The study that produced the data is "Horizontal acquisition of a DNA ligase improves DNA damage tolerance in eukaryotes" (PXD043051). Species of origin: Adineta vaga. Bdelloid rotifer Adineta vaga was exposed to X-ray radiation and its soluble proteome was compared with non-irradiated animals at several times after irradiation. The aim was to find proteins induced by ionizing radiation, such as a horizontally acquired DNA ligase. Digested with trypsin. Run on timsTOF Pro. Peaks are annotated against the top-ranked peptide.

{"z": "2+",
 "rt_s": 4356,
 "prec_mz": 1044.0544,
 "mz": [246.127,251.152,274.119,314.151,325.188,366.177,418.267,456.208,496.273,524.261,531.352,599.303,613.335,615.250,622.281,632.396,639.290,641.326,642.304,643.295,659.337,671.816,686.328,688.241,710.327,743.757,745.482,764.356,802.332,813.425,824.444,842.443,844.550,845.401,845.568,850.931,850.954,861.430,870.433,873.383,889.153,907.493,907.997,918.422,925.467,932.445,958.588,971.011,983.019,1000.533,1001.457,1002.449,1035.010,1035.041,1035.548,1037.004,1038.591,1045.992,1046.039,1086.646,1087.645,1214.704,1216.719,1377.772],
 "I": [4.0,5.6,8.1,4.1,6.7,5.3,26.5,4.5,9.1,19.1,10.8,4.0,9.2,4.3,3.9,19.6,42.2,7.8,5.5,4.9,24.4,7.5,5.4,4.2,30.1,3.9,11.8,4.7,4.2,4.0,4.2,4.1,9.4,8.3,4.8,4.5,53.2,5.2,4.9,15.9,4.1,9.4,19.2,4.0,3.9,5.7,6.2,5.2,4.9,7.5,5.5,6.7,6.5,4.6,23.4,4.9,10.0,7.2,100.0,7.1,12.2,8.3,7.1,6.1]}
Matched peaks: 418.27: y4 | 531.35: y5 +L | 632.40: y6 +T | 745.48: y7 +L | 844.55: y8 +V | 958.59: y9 +N | 1086.65: y10 +Q | 1214.70: y11 +Q | 1377.77: y12 +Y | 850.95: y15++ +HDA | 907.49: y16++ +I | 1000.53: y17++ +W | 274.12: b2 +SW | 524.26: b4 +IH | 639.29: b5 +D | 710.33: b6 +A | 873.38: b7 +Y | 1001.46: b8 +Q | 622.28: b10++ +QN | 671.82: b11++ +V | 971.01: b17++ | 842.44: y15-NH3++ | 870.43: b15-NH3++ | 246.13: a2 | 1035.04: parent-H2O++ | 1035.55: parent-NH3++ | 251.15: int(IH) | 366.18: int(IHD) | 908.00: y16++ isotope
Best hit: SWIHDAYQQNVLTLSALK [0.99]
Elemental formula: C95H147N25O28
Calculated monoisotopic mass: 2086.0847 Da
Precursor error: +4.6 ppm
Backbone bonds with an ion: 15 of 17
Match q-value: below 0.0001
Measured neutral mass: 2086.094 Da